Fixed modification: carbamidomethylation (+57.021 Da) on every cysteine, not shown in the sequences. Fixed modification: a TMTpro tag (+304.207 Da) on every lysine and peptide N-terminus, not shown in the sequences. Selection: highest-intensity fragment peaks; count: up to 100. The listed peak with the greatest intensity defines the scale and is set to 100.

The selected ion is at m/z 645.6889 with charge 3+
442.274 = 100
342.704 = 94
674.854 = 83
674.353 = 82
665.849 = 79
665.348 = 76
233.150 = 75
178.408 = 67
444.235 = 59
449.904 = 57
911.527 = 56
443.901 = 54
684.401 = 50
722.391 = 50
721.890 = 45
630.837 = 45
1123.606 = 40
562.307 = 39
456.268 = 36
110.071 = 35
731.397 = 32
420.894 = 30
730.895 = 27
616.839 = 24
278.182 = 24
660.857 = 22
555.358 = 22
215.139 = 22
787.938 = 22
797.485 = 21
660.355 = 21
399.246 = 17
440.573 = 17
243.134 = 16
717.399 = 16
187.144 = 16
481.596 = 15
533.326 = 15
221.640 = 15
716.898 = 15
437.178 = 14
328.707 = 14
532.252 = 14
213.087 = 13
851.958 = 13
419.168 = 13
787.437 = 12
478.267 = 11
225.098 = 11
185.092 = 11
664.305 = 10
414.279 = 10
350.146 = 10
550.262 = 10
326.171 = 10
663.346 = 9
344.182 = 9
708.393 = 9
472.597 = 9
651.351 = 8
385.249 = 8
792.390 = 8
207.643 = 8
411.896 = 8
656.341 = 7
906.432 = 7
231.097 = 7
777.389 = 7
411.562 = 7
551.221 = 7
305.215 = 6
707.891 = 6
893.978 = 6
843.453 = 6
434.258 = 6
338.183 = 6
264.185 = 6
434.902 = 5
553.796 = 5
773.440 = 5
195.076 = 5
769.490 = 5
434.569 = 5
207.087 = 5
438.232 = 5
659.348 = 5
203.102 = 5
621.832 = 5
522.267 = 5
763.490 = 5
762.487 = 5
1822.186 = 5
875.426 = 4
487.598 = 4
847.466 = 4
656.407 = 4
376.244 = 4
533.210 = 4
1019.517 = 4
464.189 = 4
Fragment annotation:
y2 +TL	233.150
b1 +H	442.274
b1++	221.640
b2 +L	555.358
b2++	278.182
b3 +E	684.401
b3++	342.704
b4 +I	797.485
b4++	399.246
b5 +N	911.527
b5++	456.268
b7 +PD	1123.606
b7++	562.307
b8++ +H	630.837
b9++ +S	674.353
b10++ +I	730.895
b11++ +I	787.437
b12++ +E	851.958
y2-H2O	215.139
y3-H2O	344.182
b7-NH3++	553.796
b8-H2O++	621.832
b9-H2O++	665.348
b10-H2O++	721.890
b12-NH3++	843.453
a1	414.279
a3	656.407
a4	769.490
int. PD-CO	185.092
int. ET-CO	203.102
int. HS-H2O	207.087
int. PD	213.087
int. HS	225.098
int. ET	231.097
int. LE	243.134
int. HSI	338.183
int. PDH	350.146
int. PDHS	437.178
int. NPDH	464.189
int. PDHSI	550.262
int. PDHSII	663.346
immonium H	110.071
tag ion	305.215
b9-H2O++ 13C	665.849
b9++ 13C	674.854
b10-H2O++ 13C	722.391
b10++ 13C	731.397
b11++ 13C	787.938
Proposed peptide: HLEINPDHSIIETL, probability 0.99
Monoisotopic mass: 1934.0434 Da | Precursor mass error: +0.8 ppm | Bond coverage: 11 of 13 | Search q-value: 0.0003 | Source protein: Heat shock protein HSP 90-alpha (HSP90AA1, P07900) | Protein's organism: Homo sapiens | Precursor neutral mass: 1934.045 Da

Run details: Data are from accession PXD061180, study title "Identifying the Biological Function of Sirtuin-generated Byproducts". The sample material stems from Homo sapiens. Sample details: strain: HCT116; material: cell lysate; extract: soluble fraction after 48-58 °C heat gradient; multiplexed treatments: water control, O-acetyl-ADP-ribose, ADP-ribose, nicotinamide, NAD, AMP (1 mM each). Proteins were subjected to digestion with trypsin. Measured on Orbitrap Fusion Lumos (HCD).